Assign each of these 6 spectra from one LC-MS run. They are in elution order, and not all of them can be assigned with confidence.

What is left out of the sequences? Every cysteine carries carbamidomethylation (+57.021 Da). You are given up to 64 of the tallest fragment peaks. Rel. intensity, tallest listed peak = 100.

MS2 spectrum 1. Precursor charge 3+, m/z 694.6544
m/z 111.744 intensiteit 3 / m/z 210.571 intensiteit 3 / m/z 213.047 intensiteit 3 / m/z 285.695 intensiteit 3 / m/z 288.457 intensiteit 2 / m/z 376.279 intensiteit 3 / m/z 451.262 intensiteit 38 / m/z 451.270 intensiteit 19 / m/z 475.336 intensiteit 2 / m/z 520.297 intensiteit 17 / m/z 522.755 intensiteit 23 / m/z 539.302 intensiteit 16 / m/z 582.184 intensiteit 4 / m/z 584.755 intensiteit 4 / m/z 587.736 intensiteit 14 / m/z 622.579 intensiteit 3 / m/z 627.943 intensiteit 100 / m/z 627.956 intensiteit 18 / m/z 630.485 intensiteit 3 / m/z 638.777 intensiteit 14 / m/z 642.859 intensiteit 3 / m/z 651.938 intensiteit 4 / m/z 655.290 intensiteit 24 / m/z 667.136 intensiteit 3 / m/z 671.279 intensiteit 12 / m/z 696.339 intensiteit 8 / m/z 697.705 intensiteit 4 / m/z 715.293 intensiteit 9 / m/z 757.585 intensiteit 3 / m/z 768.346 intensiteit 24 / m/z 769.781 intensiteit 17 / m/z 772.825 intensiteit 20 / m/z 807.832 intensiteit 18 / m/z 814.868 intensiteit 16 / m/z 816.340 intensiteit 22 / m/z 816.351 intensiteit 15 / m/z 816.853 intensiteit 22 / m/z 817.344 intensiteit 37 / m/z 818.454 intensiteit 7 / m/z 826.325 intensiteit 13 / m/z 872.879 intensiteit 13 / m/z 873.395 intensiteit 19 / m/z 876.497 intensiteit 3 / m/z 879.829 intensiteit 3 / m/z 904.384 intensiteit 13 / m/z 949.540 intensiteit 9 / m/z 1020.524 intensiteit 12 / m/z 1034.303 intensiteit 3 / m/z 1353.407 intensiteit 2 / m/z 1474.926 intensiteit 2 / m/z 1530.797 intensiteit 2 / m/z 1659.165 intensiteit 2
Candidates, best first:
- SLHLSPQEQSASY[Phospho]QDRR (85%)
Chemical formula: C83H133N28O33P | Precursor error: +4.1 ppm | Protein match: Kinetochore-associated protein DSN1 homolog (DSN1, Q9H410) | Organism: Homo sapiens
Explained peaks: 817.34 (y5+) | 816.34 (y13++) | 772.83 (y12++) | 451.27 (b4+) | 627.96 (y15+++) | 807.83 (y13-NH3++) | 520.30 (b5-H2O+) | 904.38 (y6+) | 872.88 (y14++) | 1020.52 (b9+) | 715.29 (y11-H2O++)

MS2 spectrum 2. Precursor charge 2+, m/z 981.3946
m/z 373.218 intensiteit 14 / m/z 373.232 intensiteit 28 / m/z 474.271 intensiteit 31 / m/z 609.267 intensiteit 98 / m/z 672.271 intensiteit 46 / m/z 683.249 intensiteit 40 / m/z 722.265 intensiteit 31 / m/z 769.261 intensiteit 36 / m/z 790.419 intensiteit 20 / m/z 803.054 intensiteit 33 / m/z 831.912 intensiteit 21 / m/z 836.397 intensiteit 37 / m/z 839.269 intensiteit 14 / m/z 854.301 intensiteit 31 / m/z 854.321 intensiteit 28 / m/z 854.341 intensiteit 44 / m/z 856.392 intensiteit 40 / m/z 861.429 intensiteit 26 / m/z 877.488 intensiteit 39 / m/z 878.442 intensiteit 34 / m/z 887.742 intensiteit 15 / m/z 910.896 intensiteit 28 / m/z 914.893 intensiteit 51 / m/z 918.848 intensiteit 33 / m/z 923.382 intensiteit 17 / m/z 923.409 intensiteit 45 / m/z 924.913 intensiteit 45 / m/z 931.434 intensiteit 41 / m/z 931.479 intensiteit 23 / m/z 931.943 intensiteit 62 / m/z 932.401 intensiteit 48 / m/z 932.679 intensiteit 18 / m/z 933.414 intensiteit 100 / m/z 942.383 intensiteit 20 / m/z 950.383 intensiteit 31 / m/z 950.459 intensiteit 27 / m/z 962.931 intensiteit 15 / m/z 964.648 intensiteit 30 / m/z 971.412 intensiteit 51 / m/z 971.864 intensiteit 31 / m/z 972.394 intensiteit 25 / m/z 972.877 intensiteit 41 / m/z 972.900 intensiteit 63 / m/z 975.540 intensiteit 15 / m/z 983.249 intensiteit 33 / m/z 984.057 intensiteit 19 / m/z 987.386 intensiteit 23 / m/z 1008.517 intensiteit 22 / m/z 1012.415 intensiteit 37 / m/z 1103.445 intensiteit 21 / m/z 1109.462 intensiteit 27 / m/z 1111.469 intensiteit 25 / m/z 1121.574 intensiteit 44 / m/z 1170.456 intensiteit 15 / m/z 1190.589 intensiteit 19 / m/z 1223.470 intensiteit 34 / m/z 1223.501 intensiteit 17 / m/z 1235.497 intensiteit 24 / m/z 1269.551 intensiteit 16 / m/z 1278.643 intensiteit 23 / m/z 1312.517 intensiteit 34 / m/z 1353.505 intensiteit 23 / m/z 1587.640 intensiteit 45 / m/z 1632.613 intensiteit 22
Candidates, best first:
- KNST[Phospho]DLDSAPEDPTS[Phospho]PK (30%)
- KNSTDLDS[Phospho]APEDPTS[Phospho]PK (30%)
- KNS[Phospho]TDLDSAPEDPTS[Phospho]PK (10%)
- KNST[Phospho]DLDSAPEDPT[Phospho]SPK (5%)
Explained peaks (first sequence): 609.27 (y5+) | 932.40 (parent-H3PO4++) | 972.88 (parent-NH3++) | 1012.42 (b9+) | 1223.47 (y11+) | 722.27 (b6-NH3+) | 950.38 (y8+) | 854.32 (b7+) | 1109.46 (b10+) | 972.39 (parent-H2O++) | 1353.51 (b12+) | 1632.61 (y14+)

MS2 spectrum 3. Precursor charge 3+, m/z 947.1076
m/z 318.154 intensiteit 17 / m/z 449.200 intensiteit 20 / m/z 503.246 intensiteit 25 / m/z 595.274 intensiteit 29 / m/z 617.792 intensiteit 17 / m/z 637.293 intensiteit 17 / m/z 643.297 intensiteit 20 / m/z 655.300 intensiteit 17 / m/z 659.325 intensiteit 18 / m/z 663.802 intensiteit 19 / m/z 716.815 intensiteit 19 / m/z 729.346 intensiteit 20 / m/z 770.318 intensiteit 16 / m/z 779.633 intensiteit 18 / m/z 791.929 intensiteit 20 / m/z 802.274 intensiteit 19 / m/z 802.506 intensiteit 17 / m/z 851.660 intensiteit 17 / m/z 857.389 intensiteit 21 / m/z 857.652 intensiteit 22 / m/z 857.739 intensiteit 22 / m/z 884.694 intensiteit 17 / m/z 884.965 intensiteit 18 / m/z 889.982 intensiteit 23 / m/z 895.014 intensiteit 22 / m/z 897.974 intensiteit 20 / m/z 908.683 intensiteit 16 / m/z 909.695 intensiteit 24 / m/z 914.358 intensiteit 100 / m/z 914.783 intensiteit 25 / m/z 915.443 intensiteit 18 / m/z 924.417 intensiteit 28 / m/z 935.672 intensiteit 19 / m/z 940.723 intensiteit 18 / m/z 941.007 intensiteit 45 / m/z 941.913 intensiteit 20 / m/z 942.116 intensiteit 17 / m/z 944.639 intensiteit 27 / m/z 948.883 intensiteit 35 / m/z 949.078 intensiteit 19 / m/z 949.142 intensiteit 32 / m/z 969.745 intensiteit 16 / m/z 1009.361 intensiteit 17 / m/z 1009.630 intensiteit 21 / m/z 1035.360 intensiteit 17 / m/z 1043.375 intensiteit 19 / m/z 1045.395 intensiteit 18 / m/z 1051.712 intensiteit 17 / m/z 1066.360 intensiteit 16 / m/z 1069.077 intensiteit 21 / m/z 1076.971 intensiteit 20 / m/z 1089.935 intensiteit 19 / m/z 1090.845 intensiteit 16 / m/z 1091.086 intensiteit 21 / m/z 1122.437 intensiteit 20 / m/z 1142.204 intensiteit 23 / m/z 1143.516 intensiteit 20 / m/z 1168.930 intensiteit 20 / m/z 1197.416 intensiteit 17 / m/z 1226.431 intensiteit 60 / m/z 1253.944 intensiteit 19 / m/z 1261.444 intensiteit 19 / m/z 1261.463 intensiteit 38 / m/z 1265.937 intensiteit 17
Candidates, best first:
- KIQQGEEEEKESS[Phospho]GEIEAAPVTGTGR (25%)
- KIQQGEEEEKES[Phospho]SGEIEAAPVTGTGR (20%)
- KIQQGEEEEKESSGEIEAAPVT[Phospho]GTGR (10%)
Explained peaks (first sequence): 1076.97 (b19++)

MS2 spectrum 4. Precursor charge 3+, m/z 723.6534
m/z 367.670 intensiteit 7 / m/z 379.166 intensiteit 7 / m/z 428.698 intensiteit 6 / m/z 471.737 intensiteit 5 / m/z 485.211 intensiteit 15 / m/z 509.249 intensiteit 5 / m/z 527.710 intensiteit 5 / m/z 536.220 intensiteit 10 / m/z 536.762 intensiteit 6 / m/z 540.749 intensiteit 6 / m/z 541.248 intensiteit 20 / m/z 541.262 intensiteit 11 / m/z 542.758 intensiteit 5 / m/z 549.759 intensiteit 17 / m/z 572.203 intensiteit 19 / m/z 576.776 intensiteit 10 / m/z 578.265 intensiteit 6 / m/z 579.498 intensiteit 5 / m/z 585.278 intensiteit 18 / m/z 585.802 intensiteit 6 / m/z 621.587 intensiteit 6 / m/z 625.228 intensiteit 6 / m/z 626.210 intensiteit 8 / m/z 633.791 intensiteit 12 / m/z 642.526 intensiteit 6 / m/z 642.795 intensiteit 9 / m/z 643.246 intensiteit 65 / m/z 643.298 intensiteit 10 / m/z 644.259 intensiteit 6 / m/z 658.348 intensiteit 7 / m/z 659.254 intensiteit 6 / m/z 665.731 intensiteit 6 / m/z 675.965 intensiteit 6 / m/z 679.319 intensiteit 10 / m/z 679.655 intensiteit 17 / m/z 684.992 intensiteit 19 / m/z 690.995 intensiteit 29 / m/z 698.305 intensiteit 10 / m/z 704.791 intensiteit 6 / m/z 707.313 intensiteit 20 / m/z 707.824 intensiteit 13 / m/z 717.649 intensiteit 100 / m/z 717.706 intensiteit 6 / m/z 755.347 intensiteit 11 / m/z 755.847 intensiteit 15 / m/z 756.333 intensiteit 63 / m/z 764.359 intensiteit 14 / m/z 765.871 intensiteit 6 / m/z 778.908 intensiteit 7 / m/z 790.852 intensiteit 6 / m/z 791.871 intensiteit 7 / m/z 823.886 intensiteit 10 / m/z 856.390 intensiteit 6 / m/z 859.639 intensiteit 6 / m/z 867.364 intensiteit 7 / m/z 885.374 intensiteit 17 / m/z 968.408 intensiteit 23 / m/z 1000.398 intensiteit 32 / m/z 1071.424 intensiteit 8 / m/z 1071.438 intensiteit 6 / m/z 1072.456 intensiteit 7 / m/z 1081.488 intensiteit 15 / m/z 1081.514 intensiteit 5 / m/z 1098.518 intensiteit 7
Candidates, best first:
- QAQQERDELADEIANSS[Phospho]GK (45%)
- QAQQERDELADEIANS[Phospho]SGK (45%)
Protein match: Myosin-9 (MYH9, P35579) | Organism: Homo sapiens
Explained peaks (first sequence): 717.65 (parent-H2O+++) | 643.25 (y6+) | 756.33 (y7+) | 1000.40 (y9+) | 691.00 (parent-H3PO4+++) | 968.41 (b8-NH3+) | 541.25 (b9-NH3++) | 707.31 (b12++) | 572.20 (y5+) | 585.28 (b10++) | 549.76 (b9++) | 885.37 (y8+) | 1081.49 (b9-NH3+) | 755.85 (b13-NH3++ isotope) | 633.79 (b11-H2O++) | 755.35 (b13-NH3++) | 698.31 (b12-H2O++) | 536.22 (y10++) | 576.78 (b10-NH3++) | 643.30 (b11++ isotope) | 642.80 (b11++) | 626.21 (y6-NH3+) | 1098.52 (b9+) | 867.36 (y8-H2O+) | 658.35 (y7-H3PO4+) | 1071.44 (y10+) | 428.70 (b7++) | 540.75 (b9-H2O++) | 790.85 (b14-NH3++) | 856.39 (b7+) | 625.23 (y6-H2O+) | 527.71 (y10-NH3++)

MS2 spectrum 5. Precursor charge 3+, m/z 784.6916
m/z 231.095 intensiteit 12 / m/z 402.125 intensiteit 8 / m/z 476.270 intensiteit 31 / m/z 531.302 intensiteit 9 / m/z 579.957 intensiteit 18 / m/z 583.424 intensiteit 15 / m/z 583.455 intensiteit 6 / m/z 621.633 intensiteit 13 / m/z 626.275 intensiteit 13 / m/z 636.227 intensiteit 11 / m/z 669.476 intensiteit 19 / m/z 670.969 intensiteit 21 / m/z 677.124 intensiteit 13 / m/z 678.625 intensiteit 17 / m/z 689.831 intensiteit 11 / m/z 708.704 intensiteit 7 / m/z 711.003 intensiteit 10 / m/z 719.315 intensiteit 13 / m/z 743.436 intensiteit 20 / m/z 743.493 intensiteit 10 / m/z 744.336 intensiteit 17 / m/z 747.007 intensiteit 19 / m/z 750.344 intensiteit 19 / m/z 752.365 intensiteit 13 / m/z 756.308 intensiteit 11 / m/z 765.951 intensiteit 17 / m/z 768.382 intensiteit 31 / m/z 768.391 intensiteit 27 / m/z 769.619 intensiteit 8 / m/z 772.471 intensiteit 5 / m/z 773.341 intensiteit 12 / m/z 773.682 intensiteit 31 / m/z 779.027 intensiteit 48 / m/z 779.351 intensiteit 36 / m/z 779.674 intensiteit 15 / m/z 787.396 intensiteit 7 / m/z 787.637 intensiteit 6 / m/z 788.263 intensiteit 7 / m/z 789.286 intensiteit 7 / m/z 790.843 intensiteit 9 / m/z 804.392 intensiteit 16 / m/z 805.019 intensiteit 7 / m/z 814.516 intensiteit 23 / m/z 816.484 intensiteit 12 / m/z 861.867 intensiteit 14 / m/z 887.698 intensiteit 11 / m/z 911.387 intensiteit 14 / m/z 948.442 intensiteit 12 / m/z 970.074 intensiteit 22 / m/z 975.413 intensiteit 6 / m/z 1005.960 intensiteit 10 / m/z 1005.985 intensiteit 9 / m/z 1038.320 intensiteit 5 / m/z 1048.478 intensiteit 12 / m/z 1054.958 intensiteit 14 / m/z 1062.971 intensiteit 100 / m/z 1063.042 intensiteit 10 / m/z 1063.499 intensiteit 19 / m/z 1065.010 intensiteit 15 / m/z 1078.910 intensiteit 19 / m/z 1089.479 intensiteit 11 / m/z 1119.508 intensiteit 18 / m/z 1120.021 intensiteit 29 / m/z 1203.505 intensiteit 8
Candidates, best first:
- NIDDGTSDRPY[Phospho]SHALVAGIDR (90%)
Chemical formula: C95H151N30O38P | Precursor error: -0.6 ppm | Protein match: Large ribosomal subunit protein eL27 (RPL27, P61353) | Organism: Homo sapiens
Explained peaks: 1062.97 (y19++) | 779.03 (parent-NH3+++) | 476.27 (y9++) | 743.44 (y7+) | 1119.51 (y20++) | 911.39 (b16++) | 861.87 (b15++) | 1089.48 (b20++) | 689.83 (y12++) | 975.41 (b18++)

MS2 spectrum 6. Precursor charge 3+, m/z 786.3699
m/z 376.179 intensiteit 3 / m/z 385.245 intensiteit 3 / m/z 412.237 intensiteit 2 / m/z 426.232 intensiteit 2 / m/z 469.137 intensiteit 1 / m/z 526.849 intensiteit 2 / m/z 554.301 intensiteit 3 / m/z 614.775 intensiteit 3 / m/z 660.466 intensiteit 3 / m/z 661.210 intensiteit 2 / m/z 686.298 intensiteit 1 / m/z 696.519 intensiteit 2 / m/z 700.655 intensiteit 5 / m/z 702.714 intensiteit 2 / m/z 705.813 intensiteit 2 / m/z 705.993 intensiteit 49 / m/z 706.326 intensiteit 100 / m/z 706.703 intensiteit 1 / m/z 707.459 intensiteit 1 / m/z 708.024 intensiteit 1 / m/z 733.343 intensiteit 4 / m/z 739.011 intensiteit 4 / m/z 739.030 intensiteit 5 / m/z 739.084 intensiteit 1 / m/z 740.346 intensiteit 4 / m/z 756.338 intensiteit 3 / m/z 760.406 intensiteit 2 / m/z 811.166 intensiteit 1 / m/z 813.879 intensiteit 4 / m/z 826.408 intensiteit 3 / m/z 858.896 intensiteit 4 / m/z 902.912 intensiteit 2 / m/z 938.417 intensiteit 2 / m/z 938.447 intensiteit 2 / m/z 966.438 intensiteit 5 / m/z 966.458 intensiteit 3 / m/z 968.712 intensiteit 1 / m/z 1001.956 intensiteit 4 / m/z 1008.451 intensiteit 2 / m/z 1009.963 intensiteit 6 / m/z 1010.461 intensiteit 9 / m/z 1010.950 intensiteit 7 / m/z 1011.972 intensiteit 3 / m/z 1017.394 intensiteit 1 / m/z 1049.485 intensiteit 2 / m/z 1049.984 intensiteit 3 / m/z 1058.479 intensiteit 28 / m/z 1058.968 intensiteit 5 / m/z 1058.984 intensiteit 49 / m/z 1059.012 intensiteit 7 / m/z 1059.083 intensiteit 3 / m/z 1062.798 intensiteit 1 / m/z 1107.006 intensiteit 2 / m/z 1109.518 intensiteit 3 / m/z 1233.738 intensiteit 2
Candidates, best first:
- AAVPSGASTGIY[Phospho]EALELRDNDK (85%)
Chemical formula: C97H158N27O39P | Precursor error: -2.9 ppm | Protein match: Alpha-enolase (ENO1, P06733) | Organism: Homo sapiens
Explained peaks: 706.33 (y19+++ isotope) | 705.99 (y19+++) | 1058.98 (y19++ isotope) | 1058.48 (y19++) | 1010.46 (y18++ isotope) | 1009.96 (y18++) | 966.44 (y17++) | 858.90 (y14++) | 739.01 (y20+++) | 1049.98 (y19-NH3++) | 554.30 (b7+) | 376.18 (y3+) | 760.41 (y6+) | 1049.49 (y19-H2O++) | 426.23 (b5+)

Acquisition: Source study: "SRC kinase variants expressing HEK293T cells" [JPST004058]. Organism(s): Homo sapiens. The digesting enzyme was trypsin.